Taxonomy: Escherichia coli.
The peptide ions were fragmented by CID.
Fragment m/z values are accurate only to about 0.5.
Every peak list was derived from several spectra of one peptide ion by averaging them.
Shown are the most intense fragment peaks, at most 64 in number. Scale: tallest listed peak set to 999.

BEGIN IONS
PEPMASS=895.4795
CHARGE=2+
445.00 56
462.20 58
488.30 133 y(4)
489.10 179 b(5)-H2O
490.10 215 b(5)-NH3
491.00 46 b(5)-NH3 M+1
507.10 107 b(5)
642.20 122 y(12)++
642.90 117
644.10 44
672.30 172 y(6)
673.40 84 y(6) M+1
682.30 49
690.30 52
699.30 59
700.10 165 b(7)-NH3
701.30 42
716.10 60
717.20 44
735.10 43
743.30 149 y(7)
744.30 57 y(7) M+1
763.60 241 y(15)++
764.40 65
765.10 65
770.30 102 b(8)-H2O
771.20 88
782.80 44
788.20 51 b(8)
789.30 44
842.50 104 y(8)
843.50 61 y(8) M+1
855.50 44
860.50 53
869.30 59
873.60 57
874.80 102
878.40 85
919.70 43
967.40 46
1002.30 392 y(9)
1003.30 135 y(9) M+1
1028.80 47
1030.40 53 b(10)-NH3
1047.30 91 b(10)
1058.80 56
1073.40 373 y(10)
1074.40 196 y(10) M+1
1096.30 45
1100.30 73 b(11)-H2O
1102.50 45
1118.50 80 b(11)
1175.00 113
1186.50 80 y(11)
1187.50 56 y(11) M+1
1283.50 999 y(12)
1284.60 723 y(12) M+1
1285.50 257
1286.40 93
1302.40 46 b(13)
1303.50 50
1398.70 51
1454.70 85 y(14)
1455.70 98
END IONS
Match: TYAGNPIAC(cam)VAALEVLK
Certainty: secure
Molecular formula: C80H132N20O24S | Matched intensity: 70% | Cleavages seen: 10 of 16 | Protein: 4-aminobutyrate aminotransferase GabT (gabT, P22256) | Position in protein: 297-313 | Organism: Escherichia coli